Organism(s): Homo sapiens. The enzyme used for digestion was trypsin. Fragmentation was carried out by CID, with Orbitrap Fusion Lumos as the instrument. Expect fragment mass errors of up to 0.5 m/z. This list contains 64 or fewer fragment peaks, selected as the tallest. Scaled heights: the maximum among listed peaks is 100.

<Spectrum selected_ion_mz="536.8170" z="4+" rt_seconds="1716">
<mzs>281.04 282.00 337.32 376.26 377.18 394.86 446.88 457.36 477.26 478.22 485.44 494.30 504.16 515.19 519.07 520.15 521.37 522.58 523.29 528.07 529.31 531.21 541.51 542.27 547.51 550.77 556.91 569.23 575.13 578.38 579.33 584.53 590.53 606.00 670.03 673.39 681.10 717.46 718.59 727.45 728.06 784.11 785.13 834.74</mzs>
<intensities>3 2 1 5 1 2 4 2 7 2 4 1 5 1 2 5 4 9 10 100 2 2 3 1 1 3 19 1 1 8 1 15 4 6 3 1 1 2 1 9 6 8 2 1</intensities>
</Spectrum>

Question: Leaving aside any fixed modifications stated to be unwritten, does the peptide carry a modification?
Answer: Yes, as follows: a TMT 6/10/11-plex tag on the N-terminus and a TMT 6/10/11-plex tag on K15.

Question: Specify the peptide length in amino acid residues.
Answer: 15 residues in total.

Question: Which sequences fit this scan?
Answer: [TMT6plex]-ALRETLPAEQDLTTK[TMT6plex] (prob. 99%)

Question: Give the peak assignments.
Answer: {"y1": 376.26, "y2": 477.26, "y3": 578.38, "b6^2+": 457.36, "b8^2+": 541.51, "b9^2+": 606.00, "b10^2+": 670.03, "b11^2+": 727.45, "b12^2+": 784.11, "y7-H2O^2+": 523.29, "y1 isotope": 377.18, "y2 isotope": 478.22, "y3 isotope": 579.33}

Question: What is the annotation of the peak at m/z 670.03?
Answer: Ion: b10^2+. m/z: 670.03. Corresponds to the first 10 residues (ALRETLPAEQ), charge 2+.

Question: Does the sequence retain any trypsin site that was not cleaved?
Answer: 1, located after R3.

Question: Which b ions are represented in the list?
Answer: b6, b8, b9, b10, b11 and b12.

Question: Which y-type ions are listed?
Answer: y1, y2 and y3.